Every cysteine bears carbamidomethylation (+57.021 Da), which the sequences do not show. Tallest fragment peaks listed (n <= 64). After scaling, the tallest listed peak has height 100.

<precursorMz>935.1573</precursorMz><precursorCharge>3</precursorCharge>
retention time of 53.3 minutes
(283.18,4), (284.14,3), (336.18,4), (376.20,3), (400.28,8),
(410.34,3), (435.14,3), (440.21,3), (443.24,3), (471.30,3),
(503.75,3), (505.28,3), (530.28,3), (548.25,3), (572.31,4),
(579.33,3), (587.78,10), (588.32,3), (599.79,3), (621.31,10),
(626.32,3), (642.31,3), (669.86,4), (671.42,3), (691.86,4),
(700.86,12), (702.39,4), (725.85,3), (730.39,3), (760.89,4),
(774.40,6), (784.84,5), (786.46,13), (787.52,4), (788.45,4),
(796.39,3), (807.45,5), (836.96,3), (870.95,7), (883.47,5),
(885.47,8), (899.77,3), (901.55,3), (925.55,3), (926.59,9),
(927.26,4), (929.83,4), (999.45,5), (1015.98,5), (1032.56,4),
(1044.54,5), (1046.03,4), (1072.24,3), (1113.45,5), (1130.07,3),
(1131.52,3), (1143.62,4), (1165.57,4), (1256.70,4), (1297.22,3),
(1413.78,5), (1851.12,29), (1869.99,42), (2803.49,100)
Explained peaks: 471.30 = y4+, 671.42 = y6+ +SI, 786.46 = y7+ +D, 1143.62 = y10+ +DEI, 572.31 = y10++, 1256.70 = y11+ +I, 702.39 = y12++ +F, 548.25 = b5+, 587.78 = b11++, 700.86 = b13++ +II, 774.40 = b14++ +F, 691.86 = b13-H2O++, 2803.49 = parent+
Peptide: AFEEAEKNAPSIIFIDEIDSIAPKR
Chance of being right: 90%
PTMs: none
Calculated monoisotopic mass: 2802.4440 Da
Share of listed intensity explained: 38%
Cleavages seen: 8 of 24
Observed mass: 2802.450 Da
Residues the ladder does not order: A1-A5, E6-S11, D16-I18, S20-I21, A22-R25

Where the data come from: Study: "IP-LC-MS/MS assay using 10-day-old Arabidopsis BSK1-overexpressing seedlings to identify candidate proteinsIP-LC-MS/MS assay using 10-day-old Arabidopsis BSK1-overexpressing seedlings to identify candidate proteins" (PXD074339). This one is from Arabidopsis thaliana. The proteins had been digested by trypsin. The mass spectrometer used was timsTOF Pro, with CID as the fragmentation method.